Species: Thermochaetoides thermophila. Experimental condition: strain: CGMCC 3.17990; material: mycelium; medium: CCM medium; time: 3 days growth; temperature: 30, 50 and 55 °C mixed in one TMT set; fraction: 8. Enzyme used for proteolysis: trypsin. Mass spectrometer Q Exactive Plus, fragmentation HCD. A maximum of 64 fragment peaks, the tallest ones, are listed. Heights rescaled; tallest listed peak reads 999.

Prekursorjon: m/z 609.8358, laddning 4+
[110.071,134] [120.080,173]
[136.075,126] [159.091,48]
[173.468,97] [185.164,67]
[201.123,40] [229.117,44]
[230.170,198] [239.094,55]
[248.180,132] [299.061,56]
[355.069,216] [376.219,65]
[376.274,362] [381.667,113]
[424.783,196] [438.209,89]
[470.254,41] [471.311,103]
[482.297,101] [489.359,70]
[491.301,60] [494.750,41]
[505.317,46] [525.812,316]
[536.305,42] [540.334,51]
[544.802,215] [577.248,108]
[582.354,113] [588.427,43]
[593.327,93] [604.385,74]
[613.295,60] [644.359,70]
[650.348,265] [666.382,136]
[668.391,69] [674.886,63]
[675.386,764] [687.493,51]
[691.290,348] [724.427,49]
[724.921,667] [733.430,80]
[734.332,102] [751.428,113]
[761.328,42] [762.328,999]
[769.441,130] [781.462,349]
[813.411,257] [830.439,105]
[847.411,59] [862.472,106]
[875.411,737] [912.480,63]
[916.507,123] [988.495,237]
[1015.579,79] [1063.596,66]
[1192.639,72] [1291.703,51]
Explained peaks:
y1 +K[TMT6plex]	376.274
y2 +D	491.301
y3^2 +K[TMT6plex]	424.783
y4^2 +D	482.297
y5^2 +S	525.812
y6^2 +I	582.354
y8^2 +EG	675.386
y9^2 +V	724.921
y10^2 +L	781.462
b4	691.290
b5 +A	762.328
b6 +L	875.411
b7 +L	988.495
y8-18^2	666.382
a5	734.332
a6	847.411
int. IS	201.123
int. VE	229.117
intact tag	230.170
Rank 1: [TMT6plex]-C[Carbamidomethyl]ADN[Deamidated]ALLVEGISDK[TMT6plex]DK[TMT6plex]
P(correct): 55%
Next best: another sequence or form, probability 45%
Observed mass: 2435.314 Da